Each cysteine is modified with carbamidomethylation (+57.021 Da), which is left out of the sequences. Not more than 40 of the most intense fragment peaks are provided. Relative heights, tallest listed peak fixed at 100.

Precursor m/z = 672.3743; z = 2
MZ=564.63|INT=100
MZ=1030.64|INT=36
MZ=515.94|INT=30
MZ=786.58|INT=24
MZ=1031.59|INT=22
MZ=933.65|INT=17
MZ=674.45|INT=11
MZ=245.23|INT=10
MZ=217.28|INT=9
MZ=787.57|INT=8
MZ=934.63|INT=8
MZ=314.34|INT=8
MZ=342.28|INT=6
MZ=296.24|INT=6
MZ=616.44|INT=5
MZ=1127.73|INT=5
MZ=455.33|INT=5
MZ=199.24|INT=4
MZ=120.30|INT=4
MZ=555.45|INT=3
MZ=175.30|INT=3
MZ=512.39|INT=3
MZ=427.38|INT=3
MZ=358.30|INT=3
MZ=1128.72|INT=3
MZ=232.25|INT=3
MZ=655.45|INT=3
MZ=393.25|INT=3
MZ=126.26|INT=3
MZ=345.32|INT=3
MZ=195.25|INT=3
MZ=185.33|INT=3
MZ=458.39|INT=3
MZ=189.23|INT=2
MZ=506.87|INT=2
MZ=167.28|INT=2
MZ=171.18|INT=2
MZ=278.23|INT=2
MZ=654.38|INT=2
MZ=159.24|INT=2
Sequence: ESPPFLGTGLLGR [99%]
Precursor error: +7.1 ppm
Share of listed intensity explained: 84%
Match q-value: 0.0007
Protein match: Short-chain dehydrogenase, putative (Tb08.11J15.140, Q57YP2)
Protein positions: 367-379
Protein's organism: Trypanosoma brucei
Stretches of unproven order: E1-S2, L6-G7, T8-G9
Annotation: 564.63 y11^2+ | 1030.64 y10 | 515.94 y10^2+ | 786.58 y8 | 1031.59 y10 iso1 | 933.65 y9 | 217.28 b2 | 787.57 y8 iso1 | 934.63 y9 iso1 | 314.34 b3 | 296.24 b3-H2O | 616.44 y6 | 1127.73 y11 | 199.24 b2-H2O | 120.30 imm(F) | 555.45 y11-H2O^2+ | 175.30 y1 | 1128.72 y11 iso1 | 232.25 y2 | 655.45 y7-H2O | 393.25 b4-H2O | 345.32 y3 | 458.39 y4 | 189.23 a2 | 506.87 y10-H2O^2+ | 654.38 b6-NH3

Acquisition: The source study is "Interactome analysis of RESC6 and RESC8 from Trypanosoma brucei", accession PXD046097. Origin (species): Trypanosoma brucei. Experimental condition: strain: procyclic form 29-13; material: mitochondrial extract; extract: streptavidin pulldown of biotinylated proteins; genotype: RESC8-TurboID, RESC14 RNAi. For digestion, trypsin was used. The peptide ions were fragmented by HCD; the mass spectrometer was Orbitrap Fusion Lumos. Low-resolution MS/MS; allow 0.5 m/z on fragment masses.